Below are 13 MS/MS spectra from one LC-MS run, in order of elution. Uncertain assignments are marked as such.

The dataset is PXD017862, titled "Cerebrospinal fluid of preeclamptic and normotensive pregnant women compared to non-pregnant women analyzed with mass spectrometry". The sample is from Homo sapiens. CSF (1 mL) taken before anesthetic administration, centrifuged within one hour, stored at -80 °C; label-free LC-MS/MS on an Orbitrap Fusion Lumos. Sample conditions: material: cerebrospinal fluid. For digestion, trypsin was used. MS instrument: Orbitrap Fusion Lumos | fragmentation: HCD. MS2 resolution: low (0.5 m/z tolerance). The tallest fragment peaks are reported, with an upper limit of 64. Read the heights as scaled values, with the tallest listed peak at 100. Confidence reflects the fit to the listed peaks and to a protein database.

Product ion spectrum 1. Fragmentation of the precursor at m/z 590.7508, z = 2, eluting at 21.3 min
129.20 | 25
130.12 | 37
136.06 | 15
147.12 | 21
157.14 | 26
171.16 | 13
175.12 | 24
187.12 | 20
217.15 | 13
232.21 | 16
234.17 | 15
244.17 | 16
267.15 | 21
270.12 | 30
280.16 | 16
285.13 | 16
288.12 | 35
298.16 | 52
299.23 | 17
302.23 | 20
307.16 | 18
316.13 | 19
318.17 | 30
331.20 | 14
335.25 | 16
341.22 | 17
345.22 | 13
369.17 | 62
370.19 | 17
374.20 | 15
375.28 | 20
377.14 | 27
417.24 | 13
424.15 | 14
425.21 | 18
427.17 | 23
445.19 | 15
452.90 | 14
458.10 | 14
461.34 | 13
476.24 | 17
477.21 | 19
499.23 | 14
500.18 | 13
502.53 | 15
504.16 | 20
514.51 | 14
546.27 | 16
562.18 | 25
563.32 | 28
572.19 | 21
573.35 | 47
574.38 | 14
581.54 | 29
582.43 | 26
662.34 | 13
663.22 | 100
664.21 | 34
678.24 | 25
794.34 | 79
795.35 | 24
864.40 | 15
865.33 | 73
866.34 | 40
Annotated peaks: y1 +K (147.12); y2 +S (234.17); y4 +NQ(+0.98) (477.21); y6 +AD (663.22); y7 +M (794.34); y8 +A (865.33); b2 +EW (316.13); y1-NH3 (130.12); y2-NH3 (217.15); b2-H2O (298.16); b3-H2O (369.17); a2 (288.12); b3-H2O 13C (370.19); y6 13C (664.21); y7 13C (795.35); y8 13C (866.34)
Sequences that fit: {"EWAMADNQ(+0.98)SK": "55%", "EWAMADN(+0.98)QSK": "35%"}
The fragments leave the site open.
Organism: Homo sapiens

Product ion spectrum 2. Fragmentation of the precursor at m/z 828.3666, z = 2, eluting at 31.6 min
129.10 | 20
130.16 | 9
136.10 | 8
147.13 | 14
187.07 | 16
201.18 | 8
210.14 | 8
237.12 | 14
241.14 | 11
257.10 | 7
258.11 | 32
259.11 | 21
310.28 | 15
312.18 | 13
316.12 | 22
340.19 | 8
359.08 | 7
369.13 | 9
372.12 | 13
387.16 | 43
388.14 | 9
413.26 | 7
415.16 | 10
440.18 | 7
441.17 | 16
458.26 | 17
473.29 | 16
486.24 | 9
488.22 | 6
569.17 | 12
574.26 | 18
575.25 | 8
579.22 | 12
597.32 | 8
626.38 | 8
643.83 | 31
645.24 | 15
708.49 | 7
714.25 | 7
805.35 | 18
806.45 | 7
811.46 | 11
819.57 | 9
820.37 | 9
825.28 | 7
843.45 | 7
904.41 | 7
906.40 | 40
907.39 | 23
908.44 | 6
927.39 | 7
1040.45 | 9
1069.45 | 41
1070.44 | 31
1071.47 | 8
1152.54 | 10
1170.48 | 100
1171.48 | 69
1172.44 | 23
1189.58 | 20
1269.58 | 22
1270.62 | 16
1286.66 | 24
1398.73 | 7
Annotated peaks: y1 +K (147.13); y2 +Y (310.28); y3 +Y (473.29); y4 +T (574.26); y5 +A (645.24); y6 +C(+57.02) (805.35); y7 +T (906.40); y8 +Y (1069.45); y9 +T (1170.48); y10 +V (1269.58); y11 +Q(+0.98) (1398.73); b2 +AG (129.10); b3 +E (258.11); b4 +Q(+0.98) (387.16); b5 +V (486.24); y9-H2O (1152.54); y10-H2O++ (626.38); b4-H2O (369.13); b6-H2O (569.17); a4 (359.08); a5 (458.26); p-H2O++ (819.57); immonium Y (136.10); b4 13C (388.14); y4 13C (575.25); y6 13C (806.45); y7 13C (907.39); y8 13C (1070.44); y9 13C (1171.48); y10 13C (1270.62)
Sequences that fit: {"AGEQ(+0.98)VTYTC(+57.02)ATYYK": "95%"}
Elemental formula: C73H106N16O26S | Calculated mass: 1654.7185 Da | Error: +0.1 ppm | Explained intensity: 62% | Organism: Homo sapiens

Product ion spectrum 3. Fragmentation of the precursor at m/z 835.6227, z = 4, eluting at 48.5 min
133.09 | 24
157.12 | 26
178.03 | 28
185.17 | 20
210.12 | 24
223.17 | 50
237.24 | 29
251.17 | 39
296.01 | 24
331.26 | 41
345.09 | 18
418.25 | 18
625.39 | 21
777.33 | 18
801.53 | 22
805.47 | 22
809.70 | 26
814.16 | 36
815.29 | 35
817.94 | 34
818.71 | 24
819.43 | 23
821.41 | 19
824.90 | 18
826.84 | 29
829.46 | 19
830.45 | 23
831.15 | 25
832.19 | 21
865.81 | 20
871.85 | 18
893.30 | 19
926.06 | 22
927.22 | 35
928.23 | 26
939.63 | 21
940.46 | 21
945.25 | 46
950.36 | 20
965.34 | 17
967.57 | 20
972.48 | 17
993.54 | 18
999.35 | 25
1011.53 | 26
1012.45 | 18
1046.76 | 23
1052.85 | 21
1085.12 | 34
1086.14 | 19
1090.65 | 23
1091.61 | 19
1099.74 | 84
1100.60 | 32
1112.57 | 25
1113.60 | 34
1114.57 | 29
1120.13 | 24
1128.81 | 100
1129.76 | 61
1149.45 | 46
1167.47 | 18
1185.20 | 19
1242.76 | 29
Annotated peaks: y3 +PSK (331.26); y4 +S (418.25); y7 +LVF (777.33); y9 +AY (1011.53); y10 +T (1112.57); y11++ +H (625.39); y16++ (927.22); y19++ +SEE (1099.74); y20++ +V (1149.45); y24+++ (945.25); y25+++ +Y (999.35); y27+++ +PC(+57.02) (1085.12); b2 +SP (185.17); b3 +C(+57.02) (345.09); a2 (157.12); y23+++ or b23+++ (926.06); p-H2O++++ (831.15); y9 13C (1012.45)
Sequences that fit: {"SPC(+57.02)YGYQ(+0.98)WVSEEHEEAHHTAYLVFSPSK": "45%", "SPC(+57.02)YGYQWVSEEHEEAHHTAYLVFSPSK with an M+1 precursor": "10%"}
The extra dalton could be deamidation or an isotope peak.

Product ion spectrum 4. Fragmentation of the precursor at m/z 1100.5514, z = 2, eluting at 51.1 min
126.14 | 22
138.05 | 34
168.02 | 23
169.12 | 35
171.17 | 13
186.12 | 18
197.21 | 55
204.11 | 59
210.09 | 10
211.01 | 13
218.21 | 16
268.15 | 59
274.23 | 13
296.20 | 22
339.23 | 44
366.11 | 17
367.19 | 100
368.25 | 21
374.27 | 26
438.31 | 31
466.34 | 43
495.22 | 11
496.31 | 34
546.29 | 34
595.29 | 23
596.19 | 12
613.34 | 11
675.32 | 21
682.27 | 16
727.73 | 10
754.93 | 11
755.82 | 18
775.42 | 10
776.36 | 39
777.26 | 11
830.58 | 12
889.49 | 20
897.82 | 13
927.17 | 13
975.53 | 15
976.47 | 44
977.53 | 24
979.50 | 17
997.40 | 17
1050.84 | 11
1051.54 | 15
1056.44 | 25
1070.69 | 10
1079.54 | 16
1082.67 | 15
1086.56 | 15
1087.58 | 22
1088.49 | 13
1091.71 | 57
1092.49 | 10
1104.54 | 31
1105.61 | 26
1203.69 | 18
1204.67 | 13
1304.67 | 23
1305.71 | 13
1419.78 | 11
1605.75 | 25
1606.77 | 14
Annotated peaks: y2 +AK (218.21); y4 +GV (374.27); y6 +GD (546.29); y7 +Q(+0.98) (675.32); y8 +T (776.36); y9 +L (889.49); y10 +S (976.47); y11 +Q (1104.54); y12 +V (1203.69); y13 +T (1304.67); y14 +D (1419.78); y16 +GE (1605.75); b2 +VP (197.21); b3 +V (296.20); b4 +A (367.19); b5 +V (466.34); b6 +Q(+0.98) (595.29); b10 (997.40); y11-H2O (1086.56); y11-NH3 (1087.58); b10-H2O (979.50); b11-NH3 (1079.54); a2 (169.12); a3 (268.15); a4 (339.23); a5 (438.31); p-H2O++ (1091.71); b4 13C (368.25); b6 13C (596.19); y8 13C (777.26); y10 13C (977.53); y11-NH3 13C (1088.49); y11 13C (1105.61); y12 13C (1204.67); y13 13C (1305.71); y16 13C (1606.77)
Sequences that fit: {"VPVAVQ(+0.98)GEDTVQSLTQ(+0.98)GDGVAK": "98%"}
Elemental formula: C93H154N24O37 | Calculated mass: 2199.0907 Da | Error: -1.1 ppm | Explained intensity: 68% | Organism: Homo sapiens

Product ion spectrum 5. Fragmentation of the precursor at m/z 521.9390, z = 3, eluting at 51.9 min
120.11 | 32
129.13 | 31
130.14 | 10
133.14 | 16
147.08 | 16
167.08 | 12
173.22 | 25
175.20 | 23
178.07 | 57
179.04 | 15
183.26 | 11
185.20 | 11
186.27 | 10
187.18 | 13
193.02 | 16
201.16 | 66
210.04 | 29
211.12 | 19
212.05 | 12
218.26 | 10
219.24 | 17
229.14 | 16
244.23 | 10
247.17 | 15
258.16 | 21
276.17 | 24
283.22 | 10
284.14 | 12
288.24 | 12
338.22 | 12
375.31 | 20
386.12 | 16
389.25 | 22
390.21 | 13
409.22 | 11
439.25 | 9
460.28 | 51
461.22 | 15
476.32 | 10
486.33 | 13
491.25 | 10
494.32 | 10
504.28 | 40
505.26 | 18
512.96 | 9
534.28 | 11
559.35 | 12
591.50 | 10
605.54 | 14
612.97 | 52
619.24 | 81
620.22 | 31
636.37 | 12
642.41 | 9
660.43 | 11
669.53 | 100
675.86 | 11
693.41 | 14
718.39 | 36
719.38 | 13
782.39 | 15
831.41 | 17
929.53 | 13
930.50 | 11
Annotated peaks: y1 +R (175.20); y3 +SL (375.31); y4 +Q(+0.98) (504.28); y5 +D (619.24); y6 +V (718.39); y7 +L (831.41); b2 +VT (201.16); a2 (173.22); y2 or b3 (288.24); y4 13C (505.26); y5 13C (620.22); y6 13C (719.38)
Sequences that fit: {"VTSLTAC(+57.02)LVDQ(+0.98)SLR": "99%"}
Elemental formula: C65H114N18O24S | Calculated mass: 1562.7974 Da | Error: -1.4 ppm | Explained intensity: 29% | Organism: Homo sapiens

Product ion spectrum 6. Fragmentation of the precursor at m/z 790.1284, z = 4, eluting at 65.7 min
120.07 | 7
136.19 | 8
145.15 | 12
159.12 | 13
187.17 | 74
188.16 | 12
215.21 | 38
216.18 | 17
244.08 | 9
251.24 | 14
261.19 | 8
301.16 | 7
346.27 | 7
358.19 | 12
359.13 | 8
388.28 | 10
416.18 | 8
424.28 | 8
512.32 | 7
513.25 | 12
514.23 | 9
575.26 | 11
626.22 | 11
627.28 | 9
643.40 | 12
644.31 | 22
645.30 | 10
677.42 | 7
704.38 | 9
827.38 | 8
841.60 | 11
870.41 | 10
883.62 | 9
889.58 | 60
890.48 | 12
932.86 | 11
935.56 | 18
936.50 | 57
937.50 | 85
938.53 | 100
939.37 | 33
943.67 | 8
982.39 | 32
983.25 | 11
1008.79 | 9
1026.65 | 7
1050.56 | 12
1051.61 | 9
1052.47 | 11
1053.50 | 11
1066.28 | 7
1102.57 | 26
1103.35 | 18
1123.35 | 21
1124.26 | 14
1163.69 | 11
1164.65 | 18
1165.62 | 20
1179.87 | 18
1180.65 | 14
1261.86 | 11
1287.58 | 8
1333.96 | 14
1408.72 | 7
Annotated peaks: y5 (575.26); y8 +ADK (889.58); y9 +Y (1052.47); b2 +TL (215.21); b3 +M (346.27); a2 (187.17); immonium F (120.07); immonium Y (136.19); immonium W (159.12); y8 13C (890.48)
Sequences that fit: {"TLMFGSYLDDEKNWGLSFYADKPETTK with an M+1 precursor": "35%", "TLMFGSYLDDEKN(+0.98)WGLSFYADKPETTK": "10%"}
The extra dalton could be deamidation or an isotope peak.

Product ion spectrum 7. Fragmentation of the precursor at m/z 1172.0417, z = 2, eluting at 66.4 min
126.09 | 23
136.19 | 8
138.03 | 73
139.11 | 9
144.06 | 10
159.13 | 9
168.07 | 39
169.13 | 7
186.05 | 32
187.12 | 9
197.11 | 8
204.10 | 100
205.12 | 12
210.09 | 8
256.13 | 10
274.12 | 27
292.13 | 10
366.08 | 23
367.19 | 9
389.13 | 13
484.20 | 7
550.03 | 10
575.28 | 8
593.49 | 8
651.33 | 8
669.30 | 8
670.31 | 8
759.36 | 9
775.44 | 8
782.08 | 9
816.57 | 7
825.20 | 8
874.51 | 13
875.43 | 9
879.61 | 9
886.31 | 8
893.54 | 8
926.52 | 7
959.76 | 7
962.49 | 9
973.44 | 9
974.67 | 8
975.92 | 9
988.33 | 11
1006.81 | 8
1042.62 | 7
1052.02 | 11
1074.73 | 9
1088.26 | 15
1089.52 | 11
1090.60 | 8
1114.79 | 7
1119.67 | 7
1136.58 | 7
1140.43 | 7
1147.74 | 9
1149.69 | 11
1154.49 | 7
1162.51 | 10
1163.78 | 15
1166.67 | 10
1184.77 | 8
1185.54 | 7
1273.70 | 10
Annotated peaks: y2 +GK (204.10); y5 +NQQ(+0.98) (575.28); y7 +AE (775.44); y8 +V (874.51); y9 +V (973.44); y10 +Y (1136.58); b7 (816.57); y2-H2O (186.05); b4-H2O (484.20); b6-H2O (669.30); b8-NH3 (962.49); immonium Y (136.19); immonium W (159.13); y8 13C (875.43)
Sequences that fit: {"SLDWNAEYEVYVVAENQQ(+0.98)GK": "50%", "SLDWNAEYEVYVVAENQ(+0.98)QGK": "20%", "SLDWNAEYEVYVVAEN(+0.98)QQGK": "10%"}
The fragments leave the site open.

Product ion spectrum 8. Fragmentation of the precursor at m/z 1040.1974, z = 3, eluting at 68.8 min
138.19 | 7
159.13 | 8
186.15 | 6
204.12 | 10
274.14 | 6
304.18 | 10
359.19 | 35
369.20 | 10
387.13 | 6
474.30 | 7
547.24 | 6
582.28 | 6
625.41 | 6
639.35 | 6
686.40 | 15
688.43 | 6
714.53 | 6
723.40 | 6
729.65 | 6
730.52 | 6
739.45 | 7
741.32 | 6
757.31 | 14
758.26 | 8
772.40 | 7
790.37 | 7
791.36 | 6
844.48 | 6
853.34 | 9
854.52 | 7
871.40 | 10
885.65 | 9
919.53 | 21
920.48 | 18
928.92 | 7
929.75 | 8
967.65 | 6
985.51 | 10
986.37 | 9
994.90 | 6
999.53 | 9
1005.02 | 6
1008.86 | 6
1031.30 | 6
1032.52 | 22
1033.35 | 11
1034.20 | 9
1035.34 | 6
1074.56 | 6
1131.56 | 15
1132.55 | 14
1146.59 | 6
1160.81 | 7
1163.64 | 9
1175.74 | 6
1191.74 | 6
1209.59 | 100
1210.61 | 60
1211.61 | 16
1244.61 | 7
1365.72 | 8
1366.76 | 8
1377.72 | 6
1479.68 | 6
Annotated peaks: y2 +ER (304.18); y5 +AGD (547.24); y5++ (274.14); y7 +NE (790.37); y8 +E (919.53); y9 +I (1032.52); y10 +V (1131.56); y11 +L (1244.61); b10 (1163.64); b10++ (582.28); b12++ +IV (688.43); y7-H2O (772.40); b8-H2O (871.40); b10-NH3 (1146.59); b16-H2O++ (885.65); b18-H2O++ (985.51); y9 13C (1033.35)
Sequences that fit: {"SILQ(+0.98)MSLDHHIVTPLTSLVIENEAGDER": "75%"}

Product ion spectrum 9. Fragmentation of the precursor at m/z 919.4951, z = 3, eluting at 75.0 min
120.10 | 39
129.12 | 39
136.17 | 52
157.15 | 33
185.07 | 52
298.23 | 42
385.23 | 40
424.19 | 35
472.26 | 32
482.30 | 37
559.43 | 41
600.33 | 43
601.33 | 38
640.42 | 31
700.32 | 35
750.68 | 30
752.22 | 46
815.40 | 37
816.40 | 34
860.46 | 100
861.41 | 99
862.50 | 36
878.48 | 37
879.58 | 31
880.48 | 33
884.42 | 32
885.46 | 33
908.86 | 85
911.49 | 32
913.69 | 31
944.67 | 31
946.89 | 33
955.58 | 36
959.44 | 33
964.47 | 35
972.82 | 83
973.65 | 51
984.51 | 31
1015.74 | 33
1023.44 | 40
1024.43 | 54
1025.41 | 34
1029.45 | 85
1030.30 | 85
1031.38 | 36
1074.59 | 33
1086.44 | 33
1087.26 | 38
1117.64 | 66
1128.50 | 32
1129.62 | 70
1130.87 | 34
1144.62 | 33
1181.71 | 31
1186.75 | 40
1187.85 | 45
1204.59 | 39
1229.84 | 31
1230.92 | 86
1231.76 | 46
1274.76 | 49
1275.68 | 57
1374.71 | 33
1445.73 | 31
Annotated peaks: no ion series assigned
Sequences that fit: unassigned

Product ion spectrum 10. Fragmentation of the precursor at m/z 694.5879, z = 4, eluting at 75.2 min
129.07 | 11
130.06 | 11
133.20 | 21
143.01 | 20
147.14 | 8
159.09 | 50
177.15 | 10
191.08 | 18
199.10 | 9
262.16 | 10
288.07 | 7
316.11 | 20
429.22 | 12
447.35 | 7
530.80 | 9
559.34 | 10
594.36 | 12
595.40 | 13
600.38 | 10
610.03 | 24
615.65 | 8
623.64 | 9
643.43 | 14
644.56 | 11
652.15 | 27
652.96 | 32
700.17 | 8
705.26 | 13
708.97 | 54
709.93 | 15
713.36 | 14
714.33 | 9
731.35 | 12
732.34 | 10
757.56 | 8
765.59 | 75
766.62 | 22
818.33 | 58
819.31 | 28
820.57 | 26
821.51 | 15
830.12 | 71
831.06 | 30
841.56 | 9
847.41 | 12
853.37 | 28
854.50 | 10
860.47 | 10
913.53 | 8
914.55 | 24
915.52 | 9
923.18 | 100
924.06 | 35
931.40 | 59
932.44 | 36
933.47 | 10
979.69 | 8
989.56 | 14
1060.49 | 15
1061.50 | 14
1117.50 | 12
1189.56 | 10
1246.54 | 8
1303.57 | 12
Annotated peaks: y1 +K (147.14); y2 +D (262.16); y4 +GK (447.35); y5 +F (594.36); y6 +H (731.35); y7 +E (860.47); y8 +Q(+0.98) (989.56); y9 +A (1060.49); y9++ (530.80); y10 +Q(+0.98) (1189.56); y10++ (595.40); y11 +N (1303.57); y12++ +L (708.97); y13++ +L (765.59); y14++ +E (830.12); y15++ +W (923.18); y15+++ (615.65); y16++ +I (979.69); y22+++ (853.37); b7 (705.26); b8 +L (818.33); b9 +I (931.40); b10 +W (1117.50); b10++ (559.34); b11 +E (1246.54); y1-H2O (129.07); y1-NH3 (130.06); y4-H2O (429.22); y6-H2O (713.36); a2 (191.08); immonium W (159.09); b8 13C (819.31); b9 13C (932.44)
Sequences that fit: {"SMGGKEDLIWELLNQ(+0.98)AQ(+0.98)EHFGKDK": "95%"}
Elemental formula: C122H187N31O41S | Calculated mass: 2774.3221 Da | Error: +0.1 ppm | Explained intensity: 63% | Organism: Homo sapiens

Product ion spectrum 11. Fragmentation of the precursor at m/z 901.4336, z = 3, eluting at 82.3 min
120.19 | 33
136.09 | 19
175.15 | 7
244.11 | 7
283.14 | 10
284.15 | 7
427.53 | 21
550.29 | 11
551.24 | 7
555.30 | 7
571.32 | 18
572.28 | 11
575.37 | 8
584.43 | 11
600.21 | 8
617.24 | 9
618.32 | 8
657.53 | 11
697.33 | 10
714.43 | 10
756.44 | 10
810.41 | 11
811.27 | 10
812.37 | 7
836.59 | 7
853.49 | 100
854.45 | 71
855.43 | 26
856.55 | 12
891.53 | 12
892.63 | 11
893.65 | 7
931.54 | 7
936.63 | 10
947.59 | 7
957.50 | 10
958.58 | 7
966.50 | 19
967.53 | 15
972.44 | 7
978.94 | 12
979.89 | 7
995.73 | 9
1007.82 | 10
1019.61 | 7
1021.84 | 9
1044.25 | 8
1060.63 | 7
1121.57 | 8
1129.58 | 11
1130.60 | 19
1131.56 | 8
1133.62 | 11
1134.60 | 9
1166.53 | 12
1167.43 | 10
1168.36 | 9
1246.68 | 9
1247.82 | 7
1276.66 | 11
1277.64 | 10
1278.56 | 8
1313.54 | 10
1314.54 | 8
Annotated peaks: y1 +R (175.15); y5 (571.32); y7 +GQ (756.44); y8 +P (853.49); y9 +L (966.50); y10 +Y (1129.58); y11 +F (1276.66); b6 (617.24); b11 (1166.53); b12 +F (1313.54); b12++ (657.53); b6-NH3 (600.21); b7-NH3 (697.33); immonium F (120.19); immonium Y (136.09); y8 13C (854.45); y9 13C (967.53); b11 13C (1167.43); y11 13C (1277.64); b12 13C (1314.54)
Sequences that fit: {"C(+57.02)LGN(+0.98)GNPPPEEFLFYLPGQPEGIR": "85%", "C(+57.02)LGNGN(+0.98)PPPEEFLFYLPGQPEGIR": "15%"}
The fragments leave the site open.
Elemental formula: C123H180N30O37S | Calculated mass: 2701.2846 Da | Error: -2.1 ppm | Explained intensity: 48% | Organism: Homo sapiens

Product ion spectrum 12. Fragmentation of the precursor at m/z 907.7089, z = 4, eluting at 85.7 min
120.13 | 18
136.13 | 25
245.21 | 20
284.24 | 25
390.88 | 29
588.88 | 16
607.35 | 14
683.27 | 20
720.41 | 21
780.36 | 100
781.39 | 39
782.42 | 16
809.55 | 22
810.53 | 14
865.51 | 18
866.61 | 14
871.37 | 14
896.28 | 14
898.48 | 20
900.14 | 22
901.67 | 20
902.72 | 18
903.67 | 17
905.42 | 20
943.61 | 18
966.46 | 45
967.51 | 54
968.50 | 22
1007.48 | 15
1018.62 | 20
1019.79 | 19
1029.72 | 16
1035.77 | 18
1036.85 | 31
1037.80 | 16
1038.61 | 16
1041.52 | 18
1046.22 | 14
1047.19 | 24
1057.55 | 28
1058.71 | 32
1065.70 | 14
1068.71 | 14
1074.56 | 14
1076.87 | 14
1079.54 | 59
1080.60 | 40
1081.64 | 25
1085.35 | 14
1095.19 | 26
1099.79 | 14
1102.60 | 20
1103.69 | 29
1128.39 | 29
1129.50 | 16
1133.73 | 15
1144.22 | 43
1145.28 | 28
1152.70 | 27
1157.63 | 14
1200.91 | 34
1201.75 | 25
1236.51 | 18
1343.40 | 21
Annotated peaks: y5 (683.27); y6 +P (780.36); y6++ (390.88); y8 +NY (1057.55); y9 +A (1128.39); y17++ (967.51); y21++ (1152.70); b3 +AVI (284.24); b5 +HW (607.35); b6 +I (720.41); b8 +MD (966.46); b9 +I (1079.54); b10++ +P (588.88); b18++ (1029.72); b21++ +GGD (1144.22); b22++ +L (1200.91); b28+++ (1036.85); immonium F (120.13); immonium Y (136.13); y6 13C (781.39); b9 13C (1080.60); y9 13C (1129.50)
Sequences that fit: {"AVIHWIMDIPFVLSANLHGGDLVANYPYDETR with an M+1 precursor": "85%"}
Elemental formula: C167H248N42O47S | Calculated mass: 3625.8028 Da | Explained intensity: 48% | Organism: Homo sapiens

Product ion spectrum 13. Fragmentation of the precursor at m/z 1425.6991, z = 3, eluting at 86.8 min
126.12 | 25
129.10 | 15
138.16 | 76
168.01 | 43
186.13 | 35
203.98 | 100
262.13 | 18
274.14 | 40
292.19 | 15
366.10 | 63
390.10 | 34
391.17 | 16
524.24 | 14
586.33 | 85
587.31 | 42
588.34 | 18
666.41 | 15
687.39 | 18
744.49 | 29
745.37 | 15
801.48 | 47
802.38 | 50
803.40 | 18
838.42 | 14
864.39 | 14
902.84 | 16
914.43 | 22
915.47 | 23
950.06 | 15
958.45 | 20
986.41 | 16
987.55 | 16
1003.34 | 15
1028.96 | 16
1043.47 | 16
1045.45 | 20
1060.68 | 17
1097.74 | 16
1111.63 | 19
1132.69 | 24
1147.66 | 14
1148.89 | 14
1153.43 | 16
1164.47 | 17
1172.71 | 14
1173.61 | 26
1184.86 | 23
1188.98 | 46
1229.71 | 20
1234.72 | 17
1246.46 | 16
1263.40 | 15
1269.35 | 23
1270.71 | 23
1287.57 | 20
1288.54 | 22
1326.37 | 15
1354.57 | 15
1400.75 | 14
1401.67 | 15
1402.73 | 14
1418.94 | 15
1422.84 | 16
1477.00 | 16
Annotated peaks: y2 +SR (262.13); y3 +Q(+0.98) (391.17); y5 +PV (587.31); y7 +GT (745.37); y8 +G (802.38); y9 +L (915.47); y11 +EE (1173.61); y12 +D (1288.54); y13 +L (1401.67); y20++ (1043.47); y23++ +VAA (1164.47); y27++ (1400.75); b2 +QG (186.13); b24++ (1287.57); b2-H2O (168.01); b5-NH3 (524.24); b6-NH3 (687.39); b8-H2O (986.41); b8-NH3 (987.55); y5 13C (588.34); y8 13C (803.40); y13 13C (1402.73)
Sequences that fit: {"QGQ(+0.98)IIYNWQGAQSTQDEVAASAILTAQLDEELGGTPVQ(+0.98)SR": "40%", "QGQ(+0.98)IIYNWQ(+0.98)GAQSTQDEVAASAILTAQLDEELGGTPVQSR": "10%", "QGQ(+0.98)IIYNWQGAQ(+0.98)STQDEVAASAILTAQLDEELGGTPVQSR": "10%", "QGQ(+0.98)IIYN(+0.98)WQGAQSTQDEVAASAILTAQLDEELGGTPVQSR": "5%"}
The fragments leave the site open.